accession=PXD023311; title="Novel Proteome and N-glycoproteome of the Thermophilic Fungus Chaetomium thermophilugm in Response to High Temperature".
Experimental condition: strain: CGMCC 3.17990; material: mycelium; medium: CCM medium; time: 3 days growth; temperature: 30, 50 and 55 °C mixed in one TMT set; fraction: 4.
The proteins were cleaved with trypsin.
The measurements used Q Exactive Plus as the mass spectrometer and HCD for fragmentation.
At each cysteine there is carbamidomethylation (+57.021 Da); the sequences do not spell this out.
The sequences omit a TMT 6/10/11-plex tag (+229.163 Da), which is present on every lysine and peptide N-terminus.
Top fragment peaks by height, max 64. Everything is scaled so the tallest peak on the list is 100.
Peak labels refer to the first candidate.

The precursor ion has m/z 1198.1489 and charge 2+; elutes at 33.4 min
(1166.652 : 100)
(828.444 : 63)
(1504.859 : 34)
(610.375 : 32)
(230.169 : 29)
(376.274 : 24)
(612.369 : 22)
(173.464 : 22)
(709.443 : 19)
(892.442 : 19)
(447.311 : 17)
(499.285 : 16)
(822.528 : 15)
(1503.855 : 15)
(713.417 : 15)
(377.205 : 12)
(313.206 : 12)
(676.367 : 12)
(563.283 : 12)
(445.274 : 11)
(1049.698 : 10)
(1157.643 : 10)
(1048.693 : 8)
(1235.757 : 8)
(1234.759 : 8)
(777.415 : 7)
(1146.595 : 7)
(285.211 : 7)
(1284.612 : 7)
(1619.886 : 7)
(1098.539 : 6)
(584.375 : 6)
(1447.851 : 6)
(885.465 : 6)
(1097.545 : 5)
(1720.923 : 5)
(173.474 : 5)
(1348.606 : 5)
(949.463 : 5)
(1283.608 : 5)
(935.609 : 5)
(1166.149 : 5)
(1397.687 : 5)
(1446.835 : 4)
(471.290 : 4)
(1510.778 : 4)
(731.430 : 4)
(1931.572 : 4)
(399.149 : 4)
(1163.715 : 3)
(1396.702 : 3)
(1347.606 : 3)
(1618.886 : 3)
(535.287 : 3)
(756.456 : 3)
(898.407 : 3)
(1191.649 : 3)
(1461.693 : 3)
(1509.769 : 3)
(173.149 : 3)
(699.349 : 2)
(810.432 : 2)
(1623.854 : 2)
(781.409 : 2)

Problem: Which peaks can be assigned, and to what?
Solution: y1 +K 376.274; y2 +A 447.311; y3 +Y 610.375; y4 +V 709.443; y5 +I 822.528; y6 +I 935.609; y7 +L 1048.693; y8 +D 1163.715; y9 +A 1234.759; y11 +PD 1446.835; y12 +G 1503.855; y13 +N(deam) 1618.886; b1 +M(ox) 377.205; b2 +W 563.283; b3 +I 676.367; b4 +T 777.415; b5 +N(deam) 892.442; b6 +G 949.463; b10 1347.606; b2-CH4SO 499.285; b3-CH4SO 612.369; b4-CH4SO 713.417; b5-CH4SO 828.444; b6-CH4SO 885.465; b8-CH4SO 1097.545; b10-CH4SO 1283.608; b12-CH4SO 1509.769; a2 535.287; precursor-CH4SO²⁺ 1166.149; internal-PDAD 399.149; intact tag 230.169; y7 isotope 1049.698; b8-CH4SO isotope 1098.539; y9 isotope 1235.757; b10-CH4SO isotope 1284.612; b10 isotope 1348.606; y11 isotope 1447.851; b12-CH4SO isotope 1510.778

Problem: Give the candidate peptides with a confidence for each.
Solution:
1) M(ox)WITN(deam)GPDADLIIVYAK - high

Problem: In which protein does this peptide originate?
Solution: Isovaleryl-CoA dehydrogenase-like protein (CTHT_0013310, G0S1E5, Chaetomium thermophilum), residues 204 to 220.